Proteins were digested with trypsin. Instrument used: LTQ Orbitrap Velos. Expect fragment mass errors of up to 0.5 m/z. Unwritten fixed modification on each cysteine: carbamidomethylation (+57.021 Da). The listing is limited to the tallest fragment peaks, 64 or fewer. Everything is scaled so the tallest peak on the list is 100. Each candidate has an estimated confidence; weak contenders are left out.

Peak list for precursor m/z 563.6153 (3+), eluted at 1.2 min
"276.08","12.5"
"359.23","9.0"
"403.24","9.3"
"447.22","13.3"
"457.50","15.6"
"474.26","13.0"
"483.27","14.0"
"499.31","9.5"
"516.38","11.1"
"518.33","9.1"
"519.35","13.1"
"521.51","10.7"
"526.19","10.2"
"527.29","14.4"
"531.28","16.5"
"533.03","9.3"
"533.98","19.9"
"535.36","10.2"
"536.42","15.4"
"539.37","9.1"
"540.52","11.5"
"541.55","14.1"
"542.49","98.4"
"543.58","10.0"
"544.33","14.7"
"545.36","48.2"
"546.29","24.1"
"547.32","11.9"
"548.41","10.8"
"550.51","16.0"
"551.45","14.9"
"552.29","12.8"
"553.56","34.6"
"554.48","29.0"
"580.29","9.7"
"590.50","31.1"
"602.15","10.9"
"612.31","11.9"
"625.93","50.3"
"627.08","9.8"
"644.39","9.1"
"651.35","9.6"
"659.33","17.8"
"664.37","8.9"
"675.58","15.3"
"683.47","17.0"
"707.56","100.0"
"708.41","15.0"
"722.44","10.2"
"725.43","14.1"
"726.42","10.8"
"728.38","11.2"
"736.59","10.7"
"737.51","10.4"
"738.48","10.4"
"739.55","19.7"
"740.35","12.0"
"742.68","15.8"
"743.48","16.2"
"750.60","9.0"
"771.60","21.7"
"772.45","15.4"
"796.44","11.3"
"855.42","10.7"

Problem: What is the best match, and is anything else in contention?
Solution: M[+15.9949]GAYAIDLLLEGHGGR - 0.99

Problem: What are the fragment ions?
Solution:
* 276.08 = b3
* 483.27 = y5
* 533.98 = y10(2+)
* 539.37 = b10(2+)
* 590.50 = y11(2+)
* 612.31 = y6
* 625.93 = y12(2+)
* 707.56 = y13(2+)
* 725.43 = y7
* 771.60 = y15(2+)

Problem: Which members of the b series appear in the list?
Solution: b3 and b10.